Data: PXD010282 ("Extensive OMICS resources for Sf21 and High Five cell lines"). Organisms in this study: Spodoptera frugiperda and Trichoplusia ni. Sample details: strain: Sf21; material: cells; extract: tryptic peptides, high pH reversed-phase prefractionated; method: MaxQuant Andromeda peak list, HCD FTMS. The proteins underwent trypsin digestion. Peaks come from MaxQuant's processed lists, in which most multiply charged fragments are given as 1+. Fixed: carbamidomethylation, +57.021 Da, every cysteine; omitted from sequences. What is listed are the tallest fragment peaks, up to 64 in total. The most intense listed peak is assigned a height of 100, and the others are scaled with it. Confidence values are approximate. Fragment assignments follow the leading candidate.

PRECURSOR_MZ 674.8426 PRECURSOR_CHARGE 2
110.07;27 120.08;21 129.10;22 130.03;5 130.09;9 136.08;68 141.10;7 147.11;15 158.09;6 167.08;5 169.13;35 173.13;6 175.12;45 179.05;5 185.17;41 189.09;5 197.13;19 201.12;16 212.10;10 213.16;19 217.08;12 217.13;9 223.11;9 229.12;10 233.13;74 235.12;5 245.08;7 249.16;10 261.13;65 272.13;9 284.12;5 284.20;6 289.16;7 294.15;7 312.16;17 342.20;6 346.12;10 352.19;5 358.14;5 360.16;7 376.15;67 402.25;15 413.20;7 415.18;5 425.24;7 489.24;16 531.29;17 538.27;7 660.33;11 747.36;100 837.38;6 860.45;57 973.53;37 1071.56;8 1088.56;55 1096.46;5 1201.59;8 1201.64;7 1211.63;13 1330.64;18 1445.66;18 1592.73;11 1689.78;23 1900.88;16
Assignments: 175.12 is y1+ +R, 289.16 is y2+ +N, 402.25 is y3+ +I, 531.29 is y4+ +E, 660.33 is y5+ +E, 747.36 is y6+ +S, 860.45 is y7+ +I, 973.53 is y8+ +L, 1088.56 is y9+ +D, 1201.64 is y10+ +L, 261.13 is b2+ +M[Oxidation]L, 376.15 is b3+ +D, 489.24 is b4+ +L, 158.09 is y1-NH3+, 272.13 is y2-NH3+, 197.13 is b2-CH4SO+, 312.16 is b3-CH4SO+, 358.14 is b3-H2O+, 425.24 is b4-CH4SO+, 233.13 is a2+, 173.13 is int. IS-CO, 189.09 is int. SE-CO, 201.12 is int. IS, 217.08 is int. SE, 229.12 is int. LD, 342.20 is int. LDL, 346.12 is int. SEE
Peptide: M[Oxidation]LDLISEEINR (confidence 99%)
PTMs: oxidation on M1 | Elemental formula: C56H97N15O21S | Calculated mass: 1347.6704 Da | Backbone bonds with an ion: 10 of 10 | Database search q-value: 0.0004 | Precursor neutral mass: 1347.671 Da | Residues whose order the peaks leave open: none